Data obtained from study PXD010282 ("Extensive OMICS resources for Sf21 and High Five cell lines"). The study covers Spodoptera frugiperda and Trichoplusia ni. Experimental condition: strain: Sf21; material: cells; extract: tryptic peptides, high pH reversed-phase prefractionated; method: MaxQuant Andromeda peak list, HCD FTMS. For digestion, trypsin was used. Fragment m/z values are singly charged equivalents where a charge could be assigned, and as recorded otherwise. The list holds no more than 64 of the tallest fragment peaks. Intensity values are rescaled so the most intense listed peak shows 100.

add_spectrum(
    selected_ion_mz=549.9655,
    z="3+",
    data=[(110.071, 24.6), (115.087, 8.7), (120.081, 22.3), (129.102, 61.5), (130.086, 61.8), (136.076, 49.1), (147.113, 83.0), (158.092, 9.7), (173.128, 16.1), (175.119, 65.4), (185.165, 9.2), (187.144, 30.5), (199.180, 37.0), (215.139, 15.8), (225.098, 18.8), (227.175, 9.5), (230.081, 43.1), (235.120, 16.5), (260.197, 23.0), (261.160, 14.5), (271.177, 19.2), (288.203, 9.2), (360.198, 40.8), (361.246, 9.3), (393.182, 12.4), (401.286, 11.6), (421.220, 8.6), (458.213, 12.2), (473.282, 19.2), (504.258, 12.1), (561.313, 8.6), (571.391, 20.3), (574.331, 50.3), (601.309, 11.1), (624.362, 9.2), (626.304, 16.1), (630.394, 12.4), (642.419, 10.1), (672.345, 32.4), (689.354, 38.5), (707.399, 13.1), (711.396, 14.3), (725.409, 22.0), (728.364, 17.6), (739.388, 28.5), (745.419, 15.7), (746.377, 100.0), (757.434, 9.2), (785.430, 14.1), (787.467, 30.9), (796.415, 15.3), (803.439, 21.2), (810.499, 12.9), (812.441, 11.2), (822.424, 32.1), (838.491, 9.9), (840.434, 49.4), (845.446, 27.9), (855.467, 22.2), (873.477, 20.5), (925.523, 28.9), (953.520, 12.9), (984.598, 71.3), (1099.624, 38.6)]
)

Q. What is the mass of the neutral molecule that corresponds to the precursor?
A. It comes to 1646.875 Da, via (m/z − 1.00728) × 3.

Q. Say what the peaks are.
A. 110.071: immonium H | 158.092: y1-NH3 | 175.119: y1 | 360.198: y3 | 421.220: int. HSPV | 473.282: y4 | 574.331: y5 | 672.345: b7-H2O | 689.354: y6 | 728.364: y7-H2O | 746.377: y7 | 785.430: b8-H2O | 803.439: b8 | 845.446: y8

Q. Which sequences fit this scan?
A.
1. APHSPVTLVGDTLGQR (99%)

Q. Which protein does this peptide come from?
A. Uncharacterized protein LOC118276642 (LOC118276642, A0A9R0DYB3, Spodoptera frugiperda), residues 2 to 17.

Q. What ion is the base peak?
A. For m/z 746.377, the assignment is y7: the last 7 residues (GDTLGQR), charge 1+.